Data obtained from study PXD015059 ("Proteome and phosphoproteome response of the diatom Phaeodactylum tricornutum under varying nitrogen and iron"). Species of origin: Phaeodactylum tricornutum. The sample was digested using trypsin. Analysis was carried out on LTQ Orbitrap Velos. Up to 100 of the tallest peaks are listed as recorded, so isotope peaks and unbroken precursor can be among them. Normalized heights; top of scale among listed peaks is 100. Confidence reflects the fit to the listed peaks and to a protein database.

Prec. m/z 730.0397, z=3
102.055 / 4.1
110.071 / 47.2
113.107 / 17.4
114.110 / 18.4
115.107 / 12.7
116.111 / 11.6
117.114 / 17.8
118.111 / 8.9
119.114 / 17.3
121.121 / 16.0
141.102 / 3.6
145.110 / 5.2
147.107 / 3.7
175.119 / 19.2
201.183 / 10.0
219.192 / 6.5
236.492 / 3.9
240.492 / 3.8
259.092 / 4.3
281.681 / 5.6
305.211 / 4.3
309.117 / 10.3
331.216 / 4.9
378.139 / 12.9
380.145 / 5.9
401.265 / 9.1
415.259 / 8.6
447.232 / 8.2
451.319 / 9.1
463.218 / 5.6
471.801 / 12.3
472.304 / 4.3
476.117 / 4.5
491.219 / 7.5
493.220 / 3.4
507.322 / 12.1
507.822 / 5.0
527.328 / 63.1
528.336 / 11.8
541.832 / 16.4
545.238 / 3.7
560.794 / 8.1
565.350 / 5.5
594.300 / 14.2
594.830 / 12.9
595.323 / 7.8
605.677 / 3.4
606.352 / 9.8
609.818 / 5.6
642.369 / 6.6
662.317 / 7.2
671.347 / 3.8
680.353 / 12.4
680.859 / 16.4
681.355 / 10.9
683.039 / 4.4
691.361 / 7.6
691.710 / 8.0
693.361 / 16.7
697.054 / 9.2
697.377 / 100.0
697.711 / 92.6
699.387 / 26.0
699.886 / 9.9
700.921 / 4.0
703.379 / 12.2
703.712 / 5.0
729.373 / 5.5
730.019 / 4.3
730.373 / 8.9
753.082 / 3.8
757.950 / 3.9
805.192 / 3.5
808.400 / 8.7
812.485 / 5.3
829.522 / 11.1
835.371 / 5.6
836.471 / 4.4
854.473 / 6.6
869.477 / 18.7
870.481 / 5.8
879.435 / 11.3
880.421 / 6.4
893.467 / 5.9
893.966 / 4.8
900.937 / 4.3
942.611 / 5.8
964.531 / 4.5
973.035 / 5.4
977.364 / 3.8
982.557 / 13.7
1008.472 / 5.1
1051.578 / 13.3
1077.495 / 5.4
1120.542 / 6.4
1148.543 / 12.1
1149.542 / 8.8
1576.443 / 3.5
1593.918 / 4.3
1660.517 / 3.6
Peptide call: [iTRAQ8plex]-TRVPAIAS[Phospho]EADVFGSQR
Match probability: 99%
Modified residues: an iTRAQ 8-plex tag on the N-terminus and phosphorylation on S8
Molecular formula: C84[13C]7H151N27[15N]O32P
Precursor error: -0.9 ppm
Matched intensity: 51%
Bond coverage: 12 of 16
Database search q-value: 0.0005
Protein match: Uncharacterized protein (PTTT1_LOCUS11001, A0A8J9SYJ2)
Position in protein: 86-102
Organism: Phaeodactylum tricornutum
Measured neutral mass: 2187.097 Da
Assigned peaks:
mz,ion
175.119,y1
447.232,y4
594.300,y5
693.361,y6
808.400,y7
879.435,y8
1008.472,y9
281.681,b2 2+
331.216,b3 2+
829.522,b5
415.259,b5 2+
942.611,b6
471.801,b6 2+
507.322,b7 2+
1077.495,y10-H3PO4
1148.543,y11-H3PO4
812.485,b5-NH3
541.832,b8-H3PO4 2+
606.352,b9-H3PO4 2+
699.387,b11-H3PO4 2+
697.377,p-H3PO4 3+
102.055,imm. E
305.211,intact tag
113.107,reporter ion
114.110,reporter ion
115.107,reporter ion
116.111,reporter ion
117.114,reporter ion
118.111,reporter ion
119.114,reporter ion
121.121,reporter ion
472.304,b6 2+ M+1
507.822,b7 2+ M+1
697.711,p-H3PO4 3+ M+1
699.886,b11-H3PO4 2+ M+1
1149.542,y11-H3PO4 M+1